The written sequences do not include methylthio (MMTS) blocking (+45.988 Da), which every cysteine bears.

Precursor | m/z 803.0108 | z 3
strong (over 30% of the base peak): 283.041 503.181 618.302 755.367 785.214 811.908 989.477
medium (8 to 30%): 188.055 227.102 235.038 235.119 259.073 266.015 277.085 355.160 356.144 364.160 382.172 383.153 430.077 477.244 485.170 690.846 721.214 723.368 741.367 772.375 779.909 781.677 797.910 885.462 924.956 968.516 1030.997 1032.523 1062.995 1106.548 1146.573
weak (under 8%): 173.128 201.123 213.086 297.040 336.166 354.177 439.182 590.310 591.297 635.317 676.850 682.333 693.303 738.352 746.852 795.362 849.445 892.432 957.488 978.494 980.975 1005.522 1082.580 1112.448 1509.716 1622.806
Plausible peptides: {"RQM(ox)SVPGIFNPHEIPEEM(ox)CD": "firm, 99%"}
Mods: oxidation on M3 and oxidation on M18
Elemental formula: C100H155N27O34S4
Monoisotopic mass: 2406.0113 Da
Share of listed intensity explained: 70%
Cleavages seen: 11 of 19
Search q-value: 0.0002
Source protein: Exportin-1 (XPO1, O14980)
Precursor neutral mass: 2406.011 Da
Order not fixed by the main ion series: R1-V5, P6-G7, P11-H12, P15-E16, C19-D20
Annotated peaks: 283.041 y2+ | 430.077 y3+ | 785.214 y6+ | 618.302 b5+ | 772.375 b7+ | 885.462 b8+ | 1032.523 b9+ | 1146.573 b10+ | 690.846 b12++ | 1509.716 b13+ | 755.367 b13++ | 1622.806 b14+ | 811.908 b14++ | 924.956 b16++ | 989.477 b17++ | 1062.995 b18++ | 721.214 y6-CH4SO+ | 1082.580 b10-CH4SO+ | 682.333 b12-NH3++ | 746.852 b13-NH3++ | 590.310 a5+ | 781.677 precursor-CH4SO+++ | 227.102 internal PE | 235.119 internal PH | 259.073 internal EM(ox)-H2O | 277.085 internal EM(ox) | 297.040 internal M(ox)C | 356.144 internal PEE | 364.160 internal PHE | 477.244 internal PHEI | 503.181 internal PEEM(ox)

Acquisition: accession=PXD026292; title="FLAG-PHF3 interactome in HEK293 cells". The analysed material came from Homo sapiens. Recorded for this sample: strain: HEK293T; material: cells (anti-FLAG immunoprecipitate); treatment: empty vector control; time: 48 h after transfection; extract: glycine eluate, trypsin digest. The sample was digested using trypsin. These are HCD spectra acquired on Q Exactive.